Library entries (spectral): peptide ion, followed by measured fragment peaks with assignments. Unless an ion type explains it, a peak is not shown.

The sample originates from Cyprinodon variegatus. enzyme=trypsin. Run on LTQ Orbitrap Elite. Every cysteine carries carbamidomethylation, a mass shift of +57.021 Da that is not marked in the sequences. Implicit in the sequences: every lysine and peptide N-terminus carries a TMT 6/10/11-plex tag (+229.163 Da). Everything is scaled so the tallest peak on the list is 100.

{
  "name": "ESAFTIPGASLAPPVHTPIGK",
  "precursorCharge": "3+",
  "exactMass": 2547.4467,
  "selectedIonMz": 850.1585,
  "ms2": {"110.071": [13.8, "H immonium"], "155.082": [6.9, "internal PG"], "169.098": [4.3, "internal AP"], "211.119": [3.7, "internal HT-CO"], "226.119": [12.5, "internal PGA"], "230.171": [17.7, "tag ion"], "239.115": [7.3, "internal HT"], "294.181": [11.3, "internal PPV"], "313.151": [13.1, "internal PGAS"], "359.212": [9.5, "b1"], "376.277": [6.9, "y1"], "431.239": [10.6, "internal PPVH"], "432.270": [7.2, "y6-H2O(2+)"], "433.297": [18.4, "y2"], "489.287": [5.1, "a3"], "517.281": [12.6, "b3"], "532.287": [7.2, "internal PPVHT"], "546.382": [6.4, "y3"], "636.355": [4.1, "a4"], "643.434": [100.0, "y4"], "664.350": [27.6, "b4"], "737.402": [6.0, "a5"], "744.482": [32.4, "y5"], "747.387": [22.5, "b5-H2O"], "765.398": [81.1, "b5"], "860.476": [12.8, "b6-H2O"], "878.482": [72.3, "b6"], "881.541": [9.3, "y6"], "1032.548": [4.3, "b8"], "1156.705": [10.9, "y9-H2O"], "1174.717": [15.4, "y9"], "1190.627": [4.1, "b10"]}
}
Confidence: 0.99

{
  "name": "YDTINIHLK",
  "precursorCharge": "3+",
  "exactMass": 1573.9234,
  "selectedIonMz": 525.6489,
  "ms2": {"110.071": [89.3, "H immonium"], "136.076": [3.8, "Y immonium"], "230.170": [97.8, "tag ion"], "376.276": [100.0, "y1"], "393.234": [9.2, "b1"], "489.360": [85.9, "y2"], "508.260": [56.8, "b2"], "581.312": [18.4, "a3"], "591.298": [9.3, "b3-H2O"], "609.308": [86.2, "b3"], "626.419": [58.0, "y3"], "694.397": [19.6, "a4"], "704.380": [4.3, "b4-H2O"], "722.392": [38.9, "b4"], "808.441": [16.9, "a5"], "836.434": [69.1, "b5"], "921.519": [5.4, "a6"], "949.523": [6.7, "b6"]}
}
Confidence: 0.99

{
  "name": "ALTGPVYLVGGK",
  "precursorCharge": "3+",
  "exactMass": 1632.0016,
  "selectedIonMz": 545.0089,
  "ms2": {"136.076": [89.6, "Y immonium"], "230.170": [21.0, "tag ion"], "273.213": [3.4, "a1"], "301.208": [10.5, "b1"], "376.276": [7.7, "y1"], "386.296": [2.9, "a2"], "414.291": [14.8, "b2"], "433.298": [15.0, "y2"], "490.319": [94.4, "y3"], "497.328": [3.0, "b3-H2O"], "515.338": [12.5, "b3"], "554.349": [9.3, "b4-H2O"], "572.360": [100.0, "b4"], "589.386": [38.4, "y4"], "669.415": [7.5, "b5"], "702.469": [7.9, "y5"], "740.487": [65.7, "a6"], "768.482": [98.3, "b6"], "865.534": [2.9, "y6"], "903.552": [15.6, "a7"], "931.544": [38.8, "b7"]}
}
Confidence: 0.99

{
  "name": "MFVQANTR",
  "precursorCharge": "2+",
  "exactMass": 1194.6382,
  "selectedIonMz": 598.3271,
  "ms2": {"101.071": [8.9, "Q immonium"], "120.081": [13.3, "F immonium"], "158.093": [20.5, "y1-NH3"], "175.119": [39.7, "y1"], "230.170": [100.0, "tag ion"], "259.140": [10.6, "y2-NH3"], "333.216": [14.0, "a1"], "361.212": [17.8, "b1"], "373.182": [7.8, "y3-NH3"], "508.279": [59.7, "b2"], "607.347": [27.5, "b3"], "735.405": [15.5, "b4"], "835.445": [18.0, "y7"]}
}
Confidence: 0.95

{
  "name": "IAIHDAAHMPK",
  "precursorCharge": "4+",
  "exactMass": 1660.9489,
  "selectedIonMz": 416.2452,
  "ms2": {"104.053": [12.3, "M immonium"], "110.071": [99.0, "H immonium"], "181.108": [4.7, "internal AH-CO"], "209.103": [1.9, "internal AH"], "230.170": [27.3, "tag ion"], "253.093": [6.1, "internal HD"], "315.260": [7.0, "a1"], "324.130": [4.9, "internal HDA"], "343.255": [18.7, "b1"], "376.276": [31.3, "y1"], "386.296": [2.3, "a2"], "395.167": [4.5, "internal HDAA"], "414.291": [29.0, "b2"], "437.215": [2.2, "internal AIHD"], "473.329": [66.1, "y2"], "499.379": [4.6, "a3"], "527.375": [31.7, "b3"], "604.368": [1.9, "y3"], "664.433": [23.6, "b4"], "779.459": [100.0, "b5"], "850.498": [39.5, "b6"], "921.535": [15.9, "b7"]}
}
Confidence: 0.99

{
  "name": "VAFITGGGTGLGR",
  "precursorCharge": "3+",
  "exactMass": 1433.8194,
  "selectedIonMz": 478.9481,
  "ms2": {"120.081": [15.3, "F immonium"], "175.119": [10.3, "y1"], "215.114": [4.9, "y2-NH3"], "230.170": [73.2, "tag ion"], "271.656": [5.8, "y6-H2O(2+)"], "301.244": [15.5, "a1"], "329.239": [18.0, "b1"], "372.280": [9.4, "a2"], "400.276": [74.2, "b2"], "402.246": [12.1, "y4"], "503.296": [6.5, "y5"], "519.348": [17.7, "a3"], "547.344": [100.0, "b3"], "560.314": [5.9, "y6"], "656.348": [16.9, "y8-H2O"], "660.428": [15.6, "b4"], "674.359": [20.5, "y8"], "757.388": [6.3, "y9-H2O"], "775.405": [11.9, "y9"]}
}
Confidence: 0.99